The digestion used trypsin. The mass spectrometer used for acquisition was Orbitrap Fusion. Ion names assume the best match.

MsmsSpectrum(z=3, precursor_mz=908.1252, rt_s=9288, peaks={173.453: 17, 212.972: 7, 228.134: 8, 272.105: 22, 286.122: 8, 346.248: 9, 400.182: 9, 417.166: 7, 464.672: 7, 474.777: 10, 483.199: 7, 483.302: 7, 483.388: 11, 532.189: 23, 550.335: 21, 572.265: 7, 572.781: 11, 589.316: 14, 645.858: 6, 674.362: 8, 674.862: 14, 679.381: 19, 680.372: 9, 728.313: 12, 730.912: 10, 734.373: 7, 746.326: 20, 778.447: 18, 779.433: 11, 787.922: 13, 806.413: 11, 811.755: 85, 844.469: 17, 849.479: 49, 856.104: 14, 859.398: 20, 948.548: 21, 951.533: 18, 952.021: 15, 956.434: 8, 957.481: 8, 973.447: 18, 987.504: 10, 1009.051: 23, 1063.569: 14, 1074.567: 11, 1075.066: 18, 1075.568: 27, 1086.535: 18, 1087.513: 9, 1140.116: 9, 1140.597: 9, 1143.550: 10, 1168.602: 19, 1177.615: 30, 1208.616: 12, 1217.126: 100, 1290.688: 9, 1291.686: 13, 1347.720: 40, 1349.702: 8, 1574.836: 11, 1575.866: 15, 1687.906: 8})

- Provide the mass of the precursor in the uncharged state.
  Applying (m/z − 1.00728) × 3 yields 2721.354 Da.

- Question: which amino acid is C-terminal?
  The residue is lysine (K).

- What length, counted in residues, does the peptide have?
  Its length is 26 residues.

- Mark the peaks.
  {"228.134": "internal-LN", "272.105": "b(3)-H2O", "286.122": "internal-MPG", "346.248": "y(3)", "400.182": "internal-GLND", "474.777": "y(9)(2+)", "532.189": "internal-PGMMD", "550.335": "y(5)", "589.316": "y(11)(2+)", "645.858": "y(12)(2+)", "674.362": "y(13)(2+)", "679.381": "y(6)", "730.912": "y(14)(2+)", "778.447": "y(7)", "787.922": "y(15)(2+)", "811.755": "y(23)(3+)", "844.469": "y(16)(2+)", "849.479": "y(8)", "948.548": "y(9)", "951.533": "y(18)(2+)", "1009.051": "y(19)(2+)", "1063.569": "y(10)", "1074.567": "y(20)(2+)", "1075.066": "y(20)(2+) isotope", "1075.568": "y(20)(2+) 2nd isotope", "1168.602": "y(22)(2+)", "1177.615": "y(11)", "1208.616": "y(23)-NH3(2+)", "1217.126": "y(23)(2+)", "1290.688": "y(12)", "1291.686": "y(12) isotope", "1347.720": "y(13)", "1574.836": "y(15)", "1687.906": "y(16)"}

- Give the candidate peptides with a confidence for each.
  ASMPGMMDTILNLGLNDVAVEGFAKK 99%